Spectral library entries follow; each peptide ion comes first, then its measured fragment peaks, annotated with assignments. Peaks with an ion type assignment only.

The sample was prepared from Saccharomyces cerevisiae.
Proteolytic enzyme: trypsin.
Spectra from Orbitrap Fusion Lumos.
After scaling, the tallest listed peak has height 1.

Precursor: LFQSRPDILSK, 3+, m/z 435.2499
120.081;0.54 immonium F
129.102;0.24 y1-H2O+
130.086;0.15 y1-NH3+
147.113;0.23 y1+
216.134;0.15 y2-H2O+
233.165;0.66 a2+
234.145;0.58 y2+
261.160;0.11 b2+
276.134;0.05 FQ internal
347.229;0.12 y3+
422.718;0.04 b7++
456.221;0.05 SRPD internal
458.266;0.26 y8++
460.312;0.18 y4+
513.290;0.17 y9-H2O++
513.785;0.24 y9-NH3++
519.267;0.04 FQSR internal
522.296;0.87 y9++
586.824;0.06 y10-H2O++
595.830;1.00 y10++
672.393;0.10 y6+
844.431;0.30 b7+
915.525;0.10 y8+
929.522;0.10 a8+
957.515;0.36 b8+
Conf.: 0.99

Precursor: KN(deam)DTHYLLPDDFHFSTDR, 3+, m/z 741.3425
110.071;0.18 immonium H
136.076;0.08 immonium Y
175.119;0.22 y1+
239.114;0.05 TH internal
244.129;0.05 b2+
277.154;0.09 YL internal
285.134;0.11 FH internal
299.134;0.06 b5++
328.114;0.12 PDD internal
359.156;0.06 b3+
380.666;0.18 b6++
381.680;0.36 y6++
402.177;0.05 THY internal
437.208;0.23 b7++
455.214;0.25 y7++
469.167;0.05 N(deam)DTH internal
478.225;0.35 y4+
493.751;0.10 b8++
512.727;0.15 y8++
517.204;0.06 DTHY internal
597.262;0.22 b5+
612.241;0.05 PDDFH internal
618.767;0.82 y10++
625.294;1.00 y5+
657.303;0.06 b11++
660.302;0.09 y16+++
660.637;0.12 y16+++ M+1
675.309;0.19 y11++
698.645;0.16 y17+++
731.850;0.05 y12++
735.342;0.10 parent-H2O+++
735.672;0.24 parent-NH3+++
760.326;0.20 b6+
762.352;0.37 y6+
799.368;0.06 b13++
813.386;0.06 y13++
845.415;0.05 a7+
873.410;0.32 b7+
909.421;0.19 y7+
958.497;0.07 a8+
968.484;0.07 b8-H2O+
986.494;0.53 b8+
989.950;0.05 y16++
990.452;0.07 y16++ M+1
1024.450;0.19 y8+
1047.462;0.08 y17++
1139.475;0.12 y9+
1198.572;0.06 b10+
1236.527;0.92 y10+
1313.601;0.14 b11+
1349.611;0.13 y11+
1460.670;0.12 b12+
1462.688;0.13 y12+
Conf.: 0.99